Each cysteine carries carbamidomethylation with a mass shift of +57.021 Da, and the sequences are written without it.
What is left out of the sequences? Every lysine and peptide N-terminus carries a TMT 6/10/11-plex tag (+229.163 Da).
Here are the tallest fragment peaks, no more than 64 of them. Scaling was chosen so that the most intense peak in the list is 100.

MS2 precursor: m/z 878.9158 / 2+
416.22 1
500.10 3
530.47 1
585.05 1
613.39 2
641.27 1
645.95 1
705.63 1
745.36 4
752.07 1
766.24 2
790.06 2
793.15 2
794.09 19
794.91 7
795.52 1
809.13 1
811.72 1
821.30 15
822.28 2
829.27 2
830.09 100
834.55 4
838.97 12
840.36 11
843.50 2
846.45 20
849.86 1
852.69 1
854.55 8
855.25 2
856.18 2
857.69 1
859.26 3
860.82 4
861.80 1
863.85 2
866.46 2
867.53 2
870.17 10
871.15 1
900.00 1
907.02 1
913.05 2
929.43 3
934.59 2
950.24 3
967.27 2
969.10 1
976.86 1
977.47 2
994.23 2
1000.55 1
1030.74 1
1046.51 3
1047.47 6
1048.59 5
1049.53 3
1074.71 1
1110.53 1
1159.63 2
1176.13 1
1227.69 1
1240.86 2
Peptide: SNS(+79.97)IQQMEQLNR (low, 60%); alternatively S(+79.97)NSIQQMEQLNR (very low, 35%)
The site of the modification is ambiguous.
Source protein: E3 ubiquitin-protein ligase HECW2 (Hecw2, Q6I6G8)
Protein positions: 856-867
Species: Mus musculus
Annotation under the best match:
500.10 → b3-H3PO4
613.39 → b4-H3PO4
821.30 → b5-H2O
830.09 → precursor-H3PO4^2
870.17 → precursor-H2O^2
1000.55 → b7-H3PO4
1046.51 → y8
1159.63 → y9

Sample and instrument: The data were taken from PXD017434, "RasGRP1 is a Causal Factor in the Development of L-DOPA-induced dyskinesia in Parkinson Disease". The sample was prepared from Mus musculus. Experimental condition: material: striatum; treatment: L-DOPA; extract: phosphopeptide enrichment (Fe-NTA). Proteins were subjected to digestion with trypsin. Fragmentation by CID; spectra measured on Orbitrap Fusion. Fragment masses are of low resolution, good to about 0.5 m/z.